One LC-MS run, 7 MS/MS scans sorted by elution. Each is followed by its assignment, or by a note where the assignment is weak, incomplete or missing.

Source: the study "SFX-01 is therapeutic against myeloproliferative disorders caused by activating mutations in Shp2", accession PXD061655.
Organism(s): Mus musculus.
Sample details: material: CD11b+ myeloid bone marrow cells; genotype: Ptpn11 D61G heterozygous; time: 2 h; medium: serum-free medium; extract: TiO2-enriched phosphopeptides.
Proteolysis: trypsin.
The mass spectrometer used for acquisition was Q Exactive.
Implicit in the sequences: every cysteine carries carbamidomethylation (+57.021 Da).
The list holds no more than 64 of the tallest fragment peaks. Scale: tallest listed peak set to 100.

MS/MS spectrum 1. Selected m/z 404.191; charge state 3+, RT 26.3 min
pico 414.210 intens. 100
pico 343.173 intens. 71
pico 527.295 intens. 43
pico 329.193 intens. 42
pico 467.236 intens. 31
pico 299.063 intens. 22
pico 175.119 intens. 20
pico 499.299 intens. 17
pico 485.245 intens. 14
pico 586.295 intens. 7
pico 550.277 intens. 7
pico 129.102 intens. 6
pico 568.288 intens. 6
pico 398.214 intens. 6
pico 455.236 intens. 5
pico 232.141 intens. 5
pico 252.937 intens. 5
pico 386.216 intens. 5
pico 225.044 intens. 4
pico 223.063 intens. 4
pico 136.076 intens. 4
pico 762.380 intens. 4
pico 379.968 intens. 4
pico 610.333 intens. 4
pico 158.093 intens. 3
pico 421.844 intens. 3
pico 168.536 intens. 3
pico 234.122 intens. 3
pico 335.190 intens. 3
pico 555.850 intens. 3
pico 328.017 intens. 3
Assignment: RADALTSS[Phospho]PGR
Probability correct: 85%
Competing matches: RADALTS[Phospho]SPGR (15%)
Mods: phosphorylation on S8 | Elemental formula: C45H80N17O20P | Monoisotopic mass: 1209.5503 Da | Taxon: Mus musculus
Fragment annotation (best match):
158.093	y1-NH3
175.119	y1
232.141	y2
329.193	y3
343.173	b3
386.216	a4
398.214	y4-H3PO4
414.210	b4
485.245	y5-H3PO4
499.299	a5
527.295	b5
586.295	y6-H3PO4
610.333	b6-H2O

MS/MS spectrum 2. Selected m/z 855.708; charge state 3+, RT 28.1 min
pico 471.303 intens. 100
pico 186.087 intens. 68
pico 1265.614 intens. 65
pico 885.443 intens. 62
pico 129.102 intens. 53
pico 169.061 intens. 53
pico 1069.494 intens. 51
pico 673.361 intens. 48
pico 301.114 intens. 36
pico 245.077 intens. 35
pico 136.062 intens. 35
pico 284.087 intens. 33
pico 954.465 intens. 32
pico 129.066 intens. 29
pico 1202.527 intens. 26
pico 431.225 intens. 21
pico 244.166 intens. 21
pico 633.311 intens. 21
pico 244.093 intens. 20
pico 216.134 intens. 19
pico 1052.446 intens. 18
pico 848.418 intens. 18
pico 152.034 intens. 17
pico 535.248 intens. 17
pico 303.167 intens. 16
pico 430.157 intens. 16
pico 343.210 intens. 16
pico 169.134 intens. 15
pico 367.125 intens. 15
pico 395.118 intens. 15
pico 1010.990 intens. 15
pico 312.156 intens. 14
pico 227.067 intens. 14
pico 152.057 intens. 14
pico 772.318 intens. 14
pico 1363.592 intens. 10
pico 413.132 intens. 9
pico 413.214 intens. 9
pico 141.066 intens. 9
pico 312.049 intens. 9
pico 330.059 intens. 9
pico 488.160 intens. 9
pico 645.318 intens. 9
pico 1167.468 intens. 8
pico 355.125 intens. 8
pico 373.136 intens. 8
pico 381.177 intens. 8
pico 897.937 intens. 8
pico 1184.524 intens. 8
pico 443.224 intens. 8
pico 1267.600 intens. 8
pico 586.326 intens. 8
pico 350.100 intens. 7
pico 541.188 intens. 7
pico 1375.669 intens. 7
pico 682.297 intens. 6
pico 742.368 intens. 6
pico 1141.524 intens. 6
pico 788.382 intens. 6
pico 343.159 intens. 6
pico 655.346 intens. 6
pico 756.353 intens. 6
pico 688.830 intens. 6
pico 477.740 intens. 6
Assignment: GQDEQDVSSKQPVDS[Phospho]PDSDARPK
Probability correct: 99%
Mods: phosphorylation on S15 | Elemental formula: C100H162N31O46P | Monoisotopic mass: 2564.1028 Da | Taxon: Mus musculus
Fragment annotation:
129.102	y1-H2O
169.061	b2-NH3
186.087	b2
216.134	internal SK
227.067	internal DE-H2O
244.093	internal QD
244.166	y2
245.077	internal DE
284.087	b3-NH3
301.114	b3
303.167	internal SSK
312.156	internal PVD
343.159	internal QDV
355.125	internal QDE-H2O
373.136	internal QDE
413.132	b4-NH3
430.157	b4
431.225	internal SSKQ
443.224	y8 2+
471.303	y4
477.740	y9-H3PO4 2+
488.160	internal DEQD
535.248	y10-H3PO4 2+
541.188	b5-NH3
586.326	y5
633.311	y12-H3PO4 2+
655.346	y6-H2O
673.361	y6
682.297	y12 2+
772.318	b7
788.382	y7
848.418	y16-H3PO4 2+
885.443	y8
954.465	y9-H3PO4
1052.446	y9
1069.494	y10-H3PO4
1141.524	y21-H3PO4 2+
1167.468	y10
1184.524	b11-H2O
1202.527	b11
1265.614	y12-H3PO4
1363.592	y12

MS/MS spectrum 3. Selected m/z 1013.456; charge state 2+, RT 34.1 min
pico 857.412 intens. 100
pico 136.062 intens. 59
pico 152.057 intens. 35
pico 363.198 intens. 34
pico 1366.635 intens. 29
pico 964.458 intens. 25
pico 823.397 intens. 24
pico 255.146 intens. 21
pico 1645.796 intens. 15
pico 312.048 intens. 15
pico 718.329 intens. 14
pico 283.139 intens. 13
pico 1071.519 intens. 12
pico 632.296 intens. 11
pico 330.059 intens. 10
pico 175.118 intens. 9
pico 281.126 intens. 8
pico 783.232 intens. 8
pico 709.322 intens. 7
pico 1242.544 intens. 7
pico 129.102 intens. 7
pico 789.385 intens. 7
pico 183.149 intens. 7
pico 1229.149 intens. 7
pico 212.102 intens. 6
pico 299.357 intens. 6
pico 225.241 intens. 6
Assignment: GPGAPIS[Phospho]PSTSHPQGPDSTR
Probability correct: 85%
Mods: phosphorylation on S7 | Elemental formula: C81H129N26O33P | Monoisotopic mass: 2024.8953 Da
Fragment annotation:
175.118	y1
212.102	b3
255.146	a4
283.139	b4
363.198	y3
632.296	y6
718.329	y14-H3PO4 2+
823.397	y16-H3PO4 2+
857.412	y8
964.458	precursor-H3PO4 2+
1071.519	b12-H3PO4
1366.635	y13
1645.796	y16-H3PO4

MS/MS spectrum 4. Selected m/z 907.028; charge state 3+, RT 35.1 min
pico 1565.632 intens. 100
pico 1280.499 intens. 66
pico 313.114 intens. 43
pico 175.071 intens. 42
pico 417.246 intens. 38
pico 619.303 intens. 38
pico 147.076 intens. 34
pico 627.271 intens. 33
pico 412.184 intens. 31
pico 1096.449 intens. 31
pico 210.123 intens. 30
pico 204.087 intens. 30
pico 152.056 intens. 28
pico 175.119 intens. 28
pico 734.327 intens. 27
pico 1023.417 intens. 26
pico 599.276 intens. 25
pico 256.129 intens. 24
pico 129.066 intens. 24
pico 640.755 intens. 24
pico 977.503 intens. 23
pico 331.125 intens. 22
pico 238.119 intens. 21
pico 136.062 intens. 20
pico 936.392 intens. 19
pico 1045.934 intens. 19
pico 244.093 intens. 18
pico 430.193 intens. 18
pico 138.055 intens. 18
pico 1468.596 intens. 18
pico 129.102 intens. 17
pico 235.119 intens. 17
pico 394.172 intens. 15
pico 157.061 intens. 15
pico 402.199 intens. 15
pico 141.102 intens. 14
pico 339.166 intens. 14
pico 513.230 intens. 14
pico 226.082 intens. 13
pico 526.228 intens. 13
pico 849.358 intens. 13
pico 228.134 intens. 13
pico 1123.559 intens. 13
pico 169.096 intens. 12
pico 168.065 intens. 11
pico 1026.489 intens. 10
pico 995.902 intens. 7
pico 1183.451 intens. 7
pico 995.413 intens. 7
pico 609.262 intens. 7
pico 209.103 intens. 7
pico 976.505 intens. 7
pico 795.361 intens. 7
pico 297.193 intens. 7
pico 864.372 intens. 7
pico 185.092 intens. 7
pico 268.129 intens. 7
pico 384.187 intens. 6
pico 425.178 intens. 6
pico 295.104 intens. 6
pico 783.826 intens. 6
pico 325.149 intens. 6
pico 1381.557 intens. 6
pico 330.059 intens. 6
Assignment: SSS[Phospho]SVTTSEAHPSTPCSSDDSDLER
Probability correct: 45%
Competing matches: SSSS[Phospho]VTTSEAHPSTPCSSDDSDLER (35%); SS[Phospho]SSVTTSEAHPSTPCSSDDSDLER (10%); S[Phospho]SSSVTTSEAHPSTPCSSDDSDLER (5%)
Taxon: Mus musculus
Fragment annotation (best match):
147.076	a2
157.061	b2-H2O
175.071	b2
175.119	y1
185.092	internal PS
209.103	internal AH
235.119	internal HP
244.093	b3-H3PO4
331.125	b4-H3PO4
417.246	y3
425.178	y7 2+
430.193	b5-H3PO4
619.303	y5
640.755	y11 2+
734.327	y6
849.358	y7
936.392	y8
995.413	y18 2+
1023.417	y9
1045.934	y19 2+
1096.449	y20 2+
1183.451	y10
1280.499	y11
1381.557	y12
1468.596	y13
1565.632	y14

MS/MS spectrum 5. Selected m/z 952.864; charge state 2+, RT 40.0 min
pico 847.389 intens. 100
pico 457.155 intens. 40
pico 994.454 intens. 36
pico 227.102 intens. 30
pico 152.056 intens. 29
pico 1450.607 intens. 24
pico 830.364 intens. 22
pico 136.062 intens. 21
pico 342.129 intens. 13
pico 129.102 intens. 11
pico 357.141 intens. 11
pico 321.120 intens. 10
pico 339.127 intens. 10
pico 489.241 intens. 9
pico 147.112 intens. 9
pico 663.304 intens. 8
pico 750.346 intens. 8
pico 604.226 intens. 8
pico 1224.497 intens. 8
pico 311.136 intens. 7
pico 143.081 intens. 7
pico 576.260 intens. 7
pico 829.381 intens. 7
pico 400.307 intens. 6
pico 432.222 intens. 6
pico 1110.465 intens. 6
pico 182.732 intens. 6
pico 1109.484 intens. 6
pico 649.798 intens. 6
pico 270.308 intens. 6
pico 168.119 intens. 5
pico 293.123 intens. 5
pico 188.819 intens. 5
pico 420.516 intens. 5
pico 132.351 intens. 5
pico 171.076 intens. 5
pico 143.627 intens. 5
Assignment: EGST[Phospho]PEDDFPSSSGNGNK
Probability correct: 60%
Competing matches: EGS[Phospho]TPEDDFPSSSGNGNK (40%)
Taxon: Mus musculus
Fragment annotation (best match):
129.102	y1-H2O
147.112	y1
227.102	internal PE
342.129	internal PED
357.141	b4-H3PO4
432.222	y4
457.155	internal PEDD
489.241	y5
604.226	internal PEDDF
663.304	y7
750.346	y8
829.381	y9-H2O
830.364	y9-NH3
847.389	y9
994.454	y10
1109.484	y11
1224.497	y12
1450.607	y14

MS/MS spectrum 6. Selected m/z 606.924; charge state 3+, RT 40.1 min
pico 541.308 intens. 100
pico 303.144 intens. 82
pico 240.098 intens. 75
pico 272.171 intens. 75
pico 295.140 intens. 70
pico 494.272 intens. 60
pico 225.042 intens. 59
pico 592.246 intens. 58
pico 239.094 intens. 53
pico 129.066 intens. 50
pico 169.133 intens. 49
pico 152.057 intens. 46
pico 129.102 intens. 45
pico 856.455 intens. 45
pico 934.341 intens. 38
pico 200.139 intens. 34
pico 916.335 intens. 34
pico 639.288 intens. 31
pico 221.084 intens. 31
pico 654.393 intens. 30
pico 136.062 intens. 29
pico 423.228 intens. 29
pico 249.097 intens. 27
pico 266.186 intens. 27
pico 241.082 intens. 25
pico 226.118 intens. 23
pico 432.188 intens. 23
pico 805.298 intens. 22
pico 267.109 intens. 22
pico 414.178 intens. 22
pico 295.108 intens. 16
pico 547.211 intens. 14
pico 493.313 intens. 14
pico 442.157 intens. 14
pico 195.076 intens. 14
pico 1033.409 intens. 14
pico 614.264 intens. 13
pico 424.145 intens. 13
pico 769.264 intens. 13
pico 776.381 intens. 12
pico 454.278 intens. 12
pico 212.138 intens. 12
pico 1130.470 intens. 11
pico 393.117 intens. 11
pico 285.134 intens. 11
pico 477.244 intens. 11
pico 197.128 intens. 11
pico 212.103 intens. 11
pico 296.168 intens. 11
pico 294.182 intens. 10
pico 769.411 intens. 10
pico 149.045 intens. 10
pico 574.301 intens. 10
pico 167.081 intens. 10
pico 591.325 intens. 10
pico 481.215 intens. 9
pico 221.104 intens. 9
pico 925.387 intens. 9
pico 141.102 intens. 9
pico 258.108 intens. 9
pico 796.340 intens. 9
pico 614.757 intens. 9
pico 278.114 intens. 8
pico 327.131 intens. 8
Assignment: TTSTSNPSSPAPDWY[Phospho]K
Probability correct: 45%
Competing matches: TTSTSNPSS[Phospho]PAPDWYK (10%)
Fragment annotation (best match):
129.102	y1-H2O
592.246	b6
614.264	y10 2+
1130.470	y9

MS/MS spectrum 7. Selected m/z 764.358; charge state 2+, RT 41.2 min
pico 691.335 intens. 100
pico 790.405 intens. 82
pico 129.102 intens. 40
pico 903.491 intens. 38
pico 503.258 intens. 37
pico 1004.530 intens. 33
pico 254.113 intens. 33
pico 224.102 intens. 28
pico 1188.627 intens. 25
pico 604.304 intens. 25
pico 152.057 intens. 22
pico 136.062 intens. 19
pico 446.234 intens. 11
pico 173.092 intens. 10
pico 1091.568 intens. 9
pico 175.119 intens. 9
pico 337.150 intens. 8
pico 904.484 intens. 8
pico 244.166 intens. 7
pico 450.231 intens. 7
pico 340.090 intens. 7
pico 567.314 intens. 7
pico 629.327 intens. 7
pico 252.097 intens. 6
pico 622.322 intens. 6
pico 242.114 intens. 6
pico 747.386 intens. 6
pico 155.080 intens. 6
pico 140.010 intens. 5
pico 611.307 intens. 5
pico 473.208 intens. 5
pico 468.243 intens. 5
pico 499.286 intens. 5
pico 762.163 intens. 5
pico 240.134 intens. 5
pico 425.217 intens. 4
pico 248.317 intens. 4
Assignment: ATS[Phospho]PSTLVSTGPSSR
Probability correct: 99%
Mods: phosphorylation on S3 | Elemental formula: C59H103N18O27P | Monoisotopic mass: 1526.6978 Da | Taxon: Mus musculus
Fragment annotation:
155.080	b2-H2O
173.092	b2
175.119	y1
242.114	b3-H3PO4
340.090	b3
446.234	y4
503.258	y5
604.304	y6
629.327	y13-H3PO4 2+
691.335	y7
790.405	y8
903.491	y9
1004.530	y10
1091.568	y11
1188.627	y12